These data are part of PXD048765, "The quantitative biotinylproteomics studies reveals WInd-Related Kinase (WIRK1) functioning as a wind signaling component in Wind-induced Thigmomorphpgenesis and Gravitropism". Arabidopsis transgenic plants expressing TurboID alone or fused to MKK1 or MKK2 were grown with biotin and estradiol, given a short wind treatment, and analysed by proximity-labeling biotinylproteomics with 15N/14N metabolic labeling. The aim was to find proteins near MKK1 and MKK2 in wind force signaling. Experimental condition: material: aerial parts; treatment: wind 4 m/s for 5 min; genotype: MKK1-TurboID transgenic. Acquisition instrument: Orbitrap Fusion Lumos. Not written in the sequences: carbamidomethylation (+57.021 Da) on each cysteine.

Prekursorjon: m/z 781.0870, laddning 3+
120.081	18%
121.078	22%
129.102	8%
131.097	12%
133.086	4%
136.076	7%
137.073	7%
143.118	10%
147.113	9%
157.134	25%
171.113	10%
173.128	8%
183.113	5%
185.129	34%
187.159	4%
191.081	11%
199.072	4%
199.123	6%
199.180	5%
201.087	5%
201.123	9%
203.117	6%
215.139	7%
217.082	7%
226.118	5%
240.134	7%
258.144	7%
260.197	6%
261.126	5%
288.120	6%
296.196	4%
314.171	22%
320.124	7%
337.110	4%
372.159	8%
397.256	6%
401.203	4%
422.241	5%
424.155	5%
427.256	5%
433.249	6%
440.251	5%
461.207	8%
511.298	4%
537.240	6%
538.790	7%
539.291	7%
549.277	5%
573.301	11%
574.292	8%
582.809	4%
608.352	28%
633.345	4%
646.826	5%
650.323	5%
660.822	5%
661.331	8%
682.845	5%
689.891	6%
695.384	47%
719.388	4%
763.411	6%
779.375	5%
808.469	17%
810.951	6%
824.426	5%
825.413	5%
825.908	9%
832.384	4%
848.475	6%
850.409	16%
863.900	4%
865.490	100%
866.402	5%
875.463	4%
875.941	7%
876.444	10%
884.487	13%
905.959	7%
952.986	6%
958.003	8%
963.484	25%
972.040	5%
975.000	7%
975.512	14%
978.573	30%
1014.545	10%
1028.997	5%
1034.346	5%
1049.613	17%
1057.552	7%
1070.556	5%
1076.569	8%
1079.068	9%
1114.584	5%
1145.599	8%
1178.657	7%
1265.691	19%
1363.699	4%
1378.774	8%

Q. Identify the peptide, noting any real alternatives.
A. LAELM(ox)FEILSEALGLSPNHLK (0.99)

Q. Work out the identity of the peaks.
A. 147.113: y(1), 260.197: y(2), 397.256: y(3), 511.298: y(4), 608.352: y(5), 695.384: y(6), 808.469: y(7), 865.490: y(8), 433.249: y(8)++, 978.573: y(9), 1049.613: y(10), 1178.657: y(11), 1265.691: y(12), 633.345: y(12)++, 1378.774: y(13), 689.891: y(13)++, 810.951: y(15)++, 884.487: y(16)++, 958.003: y(17)++, 1014.545: y(18)++, 1079.068: y(19)++, 1114.584: y(20)++, 185.129: b(2), 314.171: b(3), 427.256: b(4), 574.292: b(5), 850.409: b(7), 963.484: b(8), 1076.569: b(9), 129.102: y(1)-H2O, 1070.556: y(19)-NH3++, 832.384: b(7)-H2O, 1145.599: b(10)-H2O, 157.134: a(2), 143.118: internal LG-CO, 171.113: internal LG, 173.128: internal LS-CO, 183.113: internal LS-H2O, 199.072: internal SE-H2O, 201.087: internal AE, 201.123: internal LS, 217.082: internal SE, 240.134: internal GLS-H2O, 258.144: internal GLS, 261.126: internal LM(ox), 288.120: internal SEA, 401.203: internal LSEA, 424.155: internal M(ox)FE, 461.207: internal AELM(ox), 537.240: internal ELM(ox)F, 120.081: Imm-F

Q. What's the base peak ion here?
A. Ion y(8) is the peak at m/z 865.490: the last 8 residues (GLSPNHLK), charge 1+.